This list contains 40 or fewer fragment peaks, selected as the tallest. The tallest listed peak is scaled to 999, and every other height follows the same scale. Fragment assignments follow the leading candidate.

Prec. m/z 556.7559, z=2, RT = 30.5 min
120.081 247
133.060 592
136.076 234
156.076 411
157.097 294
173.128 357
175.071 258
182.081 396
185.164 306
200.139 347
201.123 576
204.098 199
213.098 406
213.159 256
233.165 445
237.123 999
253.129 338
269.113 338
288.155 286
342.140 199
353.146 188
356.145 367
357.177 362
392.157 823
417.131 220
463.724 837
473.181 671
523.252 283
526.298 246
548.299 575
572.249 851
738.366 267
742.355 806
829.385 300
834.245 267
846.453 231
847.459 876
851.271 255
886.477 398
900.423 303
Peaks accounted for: 156.076: y1 +H, 213.098: y2 +G, 342.140: y3 +E, 473.181: y4 +M, 572.249: y5 +V, 742.355: y7 +GL, 829.385: y8 +S, 463.724: y9++ +P, 353.146: b4-H2O, 523.252: b6-H2O
Rank 1: EGPSGLVMEGH [99%]
Mass error: +0.4 ppm
Intensity explained: 30%
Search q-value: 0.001
Neutral mass: 1111.497 Da
Order not fixed by the main ion series: E1-G2, G5-L6

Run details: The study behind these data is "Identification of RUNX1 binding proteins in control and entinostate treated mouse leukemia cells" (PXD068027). The sample was prepared from Mus musculus. Sample details: strain: CM+ leukemia cells (Cbfb+/56M, Mx1-Cre+), mixed C57BL/6;129S background; material: leukemia cells, nuclear lysate; health: acute myeloid leukemia; treatment: vehicle (DMSO); time: 24 h; extract: anti-RUNX1 immunoprecipitation. The digest was prepared with trypsin. Fragmentation was carried out by HCD, with Orbitrap Fusion Lumos as the instrument.